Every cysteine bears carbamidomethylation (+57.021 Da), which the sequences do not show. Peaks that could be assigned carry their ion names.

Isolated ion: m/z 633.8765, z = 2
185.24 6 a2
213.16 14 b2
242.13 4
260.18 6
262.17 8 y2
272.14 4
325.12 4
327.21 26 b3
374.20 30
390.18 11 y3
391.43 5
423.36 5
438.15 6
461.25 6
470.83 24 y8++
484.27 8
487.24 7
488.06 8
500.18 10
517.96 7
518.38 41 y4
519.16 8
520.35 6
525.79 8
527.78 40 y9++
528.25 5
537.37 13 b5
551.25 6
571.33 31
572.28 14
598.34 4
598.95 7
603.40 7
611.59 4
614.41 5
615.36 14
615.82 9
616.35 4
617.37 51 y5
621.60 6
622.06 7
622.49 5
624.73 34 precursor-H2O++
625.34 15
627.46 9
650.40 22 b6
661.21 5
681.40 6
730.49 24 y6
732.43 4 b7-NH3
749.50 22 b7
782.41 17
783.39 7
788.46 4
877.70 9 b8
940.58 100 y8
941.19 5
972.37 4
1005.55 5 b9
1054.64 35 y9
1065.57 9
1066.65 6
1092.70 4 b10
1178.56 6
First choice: VLNPLLVQQSR, almost certain
Elemental formula: C56H99N17O16 | Calculated monoisotopic mass: 1265.7456 Da | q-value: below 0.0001 | Source protein: PKZILLA-1 giant polyketide synthase (PKZILLA-1, A0AB34IYJ6) | Stretches of unproven order: V1-L2, P4-L5

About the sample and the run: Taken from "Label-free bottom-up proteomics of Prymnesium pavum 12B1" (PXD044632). Origin (species): Prymnesium parvum. Conditions of this sample: strain: 12B1; material: lyophilized cell pellet; extract: tryptic peptides (urea/SDS lysate). The protease used was trypsin. Setup: Orbitrap Fusion, CID. Low-resolution MS/MS; allow 0.5 m/z on fragment masses.